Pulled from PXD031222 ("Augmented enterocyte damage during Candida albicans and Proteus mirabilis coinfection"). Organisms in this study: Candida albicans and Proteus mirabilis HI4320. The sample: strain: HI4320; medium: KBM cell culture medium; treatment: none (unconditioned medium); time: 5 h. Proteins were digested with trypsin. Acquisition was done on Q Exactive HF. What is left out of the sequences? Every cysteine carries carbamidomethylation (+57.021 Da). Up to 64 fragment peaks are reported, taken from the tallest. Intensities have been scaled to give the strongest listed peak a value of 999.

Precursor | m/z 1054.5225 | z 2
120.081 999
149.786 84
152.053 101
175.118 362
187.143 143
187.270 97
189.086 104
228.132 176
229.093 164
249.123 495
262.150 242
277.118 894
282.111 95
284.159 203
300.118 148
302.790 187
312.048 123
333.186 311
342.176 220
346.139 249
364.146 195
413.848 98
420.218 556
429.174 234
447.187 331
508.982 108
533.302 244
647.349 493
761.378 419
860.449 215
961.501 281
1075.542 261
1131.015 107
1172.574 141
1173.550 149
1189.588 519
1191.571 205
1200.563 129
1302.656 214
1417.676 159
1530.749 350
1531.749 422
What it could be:
  FESTINNLNNTVNNLSASR (confidence 99%)
Precursor mass error: +0.5 ppm
Bonds covered: 15 of 18
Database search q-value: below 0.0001
Residues whose order the peaks leave open: F1-E2, T4-I5
Interpreted peaks: 120.08 (immonium F) | 175.12 (y1+) | 189.09 (ST internal) | 228.13 (IN internal) | 229.09 (NN internal) | 249.12 (a2+) | 262.15 (y2+) | 277.12 (b2+) | 333.19 (y3+) | 342.18 (INN internal) | 346.14 (b3-H2O+) | 364.15 (b3+) | 420.22 (y4+) | 447.19 (b4-H2O+) | 533.30 (y5+) | 647.35 (y6+) | 761.38 (y7+) | 860.45 (y8+) | 961.50 (y9+) | 1075.54 (y10+) | 1172.57 (y11-NH3+) | 1189.59 (y11+) | 1302.66 (y12+) | 1530.75 (y14+) | 1531.75 (y14+ isotope)